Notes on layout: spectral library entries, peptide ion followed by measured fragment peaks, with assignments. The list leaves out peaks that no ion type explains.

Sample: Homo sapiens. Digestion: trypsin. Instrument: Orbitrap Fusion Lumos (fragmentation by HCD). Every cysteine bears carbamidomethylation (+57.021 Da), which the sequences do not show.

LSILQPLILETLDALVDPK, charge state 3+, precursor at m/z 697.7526
201.123;23% b2|211.145;16% internal PL|
243.133;9% internal LE|244.165;100% y2|
296.195;22% b3-H2O|314.209;16% b3|
324.230;16% internal PLI|359.193;22% y3|
427.287;10% b4|458.257;15% y4|
537.341;9% b5-H2O|555.346;20% b5|
642.379;19% y6|757.412;75% y7|
765.492;25% b7|870.497;24% y8|
878.572;21% b8|971.540;36% y9|
1100.581;28% y10|1195.670;11% y11-H2O|
1213.658;25% y11|1326.777;17% y12
Probability correct: 0.99

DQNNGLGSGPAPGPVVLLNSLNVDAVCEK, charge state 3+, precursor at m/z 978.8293
244.093;14% b2|315.165;15% internal LNS|
351.204;52% internal PGPV|436.188;92% y3|
450.272;47% internal PGPVV|535.255;21% y4|
563.355;23% internal PGPVVL|606.292;38% y5|
625.260;20% b6-NH3|642.284;17% b6|
721.321;61% y6|820.397;32% y7|
934.433;73% y8|954.012;17% y18-NH3++|
962.511;35% y18++|1011.454;44% b11|
1047.518;44% y9|1134.548;47% y10|
1231.568;16% y11-NH3|1232.579;18% y11-NH3 isotope|
1248.591;100% y11|1343.626;15% b15-H2O|
1344.651;27% y12-NH3|1443.708;25% b16-NH3|
1457.742;15% y13-NH3|1474.762;43% y13
Probability correct: 0.99

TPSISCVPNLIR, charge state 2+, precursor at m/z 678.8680
171.112;17% a2|175.118;17% y1|
199.107;23% b2|268.129;16% b3-H2O|
286.140;15% b3|288.203;8% y2|
381.214;10% b4-H2O|612.386;46% y5|
628.346;13% y11++|670.357;6% precursor-NH3++|
711.455;13% y6|871.490;31% y7|
958.519;100% y8|1071.602;23% y9|
1158.623;47% y10
Probability correct: 0.99